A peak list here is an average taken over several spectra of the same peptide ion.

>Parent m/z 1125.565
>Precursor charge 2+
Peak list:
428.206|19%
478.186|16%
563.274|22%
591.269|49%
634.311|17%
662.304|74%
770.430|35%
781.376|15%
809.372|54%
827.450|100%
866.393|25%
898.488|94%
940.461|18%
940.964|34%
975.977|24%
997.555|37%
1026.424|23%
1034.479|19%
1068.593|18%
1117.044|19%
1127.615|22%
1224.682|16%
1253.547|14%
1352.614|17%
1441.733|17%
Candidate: DAIAGYAFGC(cam)VGAVAGPTTNLPK [0.99]
PTMs: carbamidomethylation on C10; Elemental formula: C100H156N26O31S; Calculated monoisotopic mass: 2249.1151 Da; Bond coverage: 13 of 22; Residues whose order the peaks leave open: D1-I3, V11-G12, P17-K23
Assignments: b5 = 428.206, a6 = 563.274, b6 = 591.269, a7 = 634.311, b7 = 662.304, y7 = 770.430, a8 = 781.376, b8 = 809.372, y8 = 827.450, b9 = 866.393, y9 = 898.488, y19++ = 940.461, y19++ isotope = 940.964, y20++ = 975.977, y10 = 997.555, b10 = 1026.424, y11 = 1068.593, prec-NH3++ = 1117.044, y13 = 1224.682, b13 = 1253.547, b14 = 1352.614, y15 = 1441.733

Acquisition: Sampled organism(s): Zea mays. Fragmentation = CID.